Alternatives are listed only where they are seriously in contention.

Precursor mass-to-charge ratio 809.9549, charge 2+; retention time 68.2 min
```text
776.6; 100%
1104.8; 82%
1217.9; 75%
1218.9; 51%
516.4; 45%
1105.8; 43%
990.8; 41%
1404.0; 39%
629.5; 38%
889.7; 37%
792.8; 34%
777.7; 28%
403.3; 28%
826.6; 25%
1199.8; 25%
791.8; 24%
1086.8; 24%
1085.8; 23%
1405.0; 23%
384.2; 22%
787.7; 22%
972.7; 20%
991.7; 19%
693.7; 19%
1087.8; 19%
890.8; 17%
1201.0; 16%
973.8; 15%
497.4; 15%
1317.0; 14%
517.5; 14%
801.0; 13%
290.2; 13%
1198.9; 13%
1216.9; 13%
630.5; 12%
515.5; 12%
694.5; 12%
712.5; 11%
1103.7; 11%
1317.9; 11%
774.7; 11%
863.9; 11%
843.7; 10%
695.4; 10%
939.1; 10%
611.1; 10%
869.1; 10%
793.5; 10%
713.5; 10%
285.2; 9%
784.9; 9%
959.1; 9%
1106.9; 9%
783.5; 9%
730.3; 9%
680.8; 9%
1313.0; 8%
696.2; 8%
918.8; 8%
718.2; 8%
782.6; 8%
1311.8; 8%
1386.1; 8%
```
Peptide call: SQSVLNTIFLLIDR, probability 0.99
Chemical formula: C73H123N19O22; Theoretical neutral mass: 1617.9090 Da; Precursor error: -8.5 ppm; Share of listed intensity explained: 73%; Backbone bonds with an ion: 11 of 13; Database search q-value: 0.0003; Source protein: ATP synthase subunit delta (atpH, P37811); Precursor neutral mass: 1617.895 Da
Peak annotations: 776.6: y6, 1104.8: y9, 1217.9: y10, 1218.9: y10 isotope, 516.4: y4, 1105.8: y9 isotope, 990.8: y8, 1404.0: y12, 629.5: y5, 889.7: y7, 777.7: y6 isotope, 403.3: y3, 826.6: b8-NH3, 1199.8: b11-NH3 or y10-H2O, 1086.8: y9-H2O or b10-NH3, 1085.8: b10-H2O, 1405.0: y12 isotope, 972.7: y8-H2O or b9-H2O, 991.7: y8 isotope, 890.8: y7 isotope, 497.4: b5-H2O, 1317.0: y11, 517.5: y4 isotope, 801.0: p-H2O^2, 290.2: y2, 1198.9: b11-H2O, 1216.9: b11, 630.5: y5 isotope, 515.5: b5, 712.5: b7-H2O, 1103.7: b10, 1317.9: y11 isotope, 843.7: b8, 1313.0: b12-NH3, 1311.8: b12-H2O, 1386.1: y12-H2O

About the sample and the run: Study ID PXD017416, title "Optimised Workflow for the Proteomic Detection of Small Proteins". Organism: Bacillus subtilis subsp. subtilis str. 168. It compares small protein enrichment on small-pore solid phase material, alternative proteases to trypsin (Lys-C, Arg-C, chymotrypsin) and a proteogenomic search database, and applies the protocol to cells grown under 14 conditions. Recorded for this sample: strain: 168 trp+; material: cells (intracellular proteins); extract: Arg-C digest; method: LTQ Orbitrap Elite, CID. The protein sample was treated with trypsin for digestion. The data were collected using CID fragmentation. Fragment m/z values are accurate only to about 0.5.